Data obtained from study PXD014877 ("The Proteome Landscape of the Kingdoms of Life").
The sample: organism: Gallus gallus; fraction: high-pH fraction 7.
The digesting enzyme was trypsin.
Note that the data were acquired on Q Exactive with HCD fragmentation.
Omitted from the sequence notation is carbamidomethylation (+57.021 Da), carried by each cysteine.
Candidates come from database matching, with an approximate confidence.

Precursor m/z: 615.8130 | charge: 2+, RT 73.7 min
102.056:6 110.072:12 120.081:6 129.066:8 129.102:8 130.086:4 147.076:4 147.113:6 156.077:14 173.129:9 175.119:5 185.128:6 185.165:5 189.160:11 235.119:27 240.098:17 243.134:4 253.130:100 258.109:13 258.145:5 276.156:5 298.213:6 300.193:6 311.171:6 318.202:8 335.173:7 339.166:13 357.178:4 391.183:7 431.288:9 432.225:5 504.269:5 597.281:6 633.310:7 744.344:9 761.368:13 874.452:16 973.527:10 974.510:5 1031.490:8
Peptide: EQVIQEIDEK - 0.99
Error: -2.0 ppm; Share of listed intensity explained: 35%; Bonds covered: 8 of 9; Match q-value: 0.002; From protein: Transketolase (TKT, F1P1A5); Species: Gallus gallus; Neutral mass: 1229.611 Da; Cleavage: one end was not made by the enzyme
Marked peaks:
a1: 102.056
y1-H2O: 129.102
y1-NH3: 130.086
y1: 147.113
b2-H2O: 240.098
b2: 258.109
y2-H2O: 258.145
y2: 276.156
b3-H2O: 339.166
b3: 357.178
y3: 391.183
y4: 504.269
y5: 633.310
y6-NH3: 744.344
y6: 761.368
y7: 874.452
y8: 973.527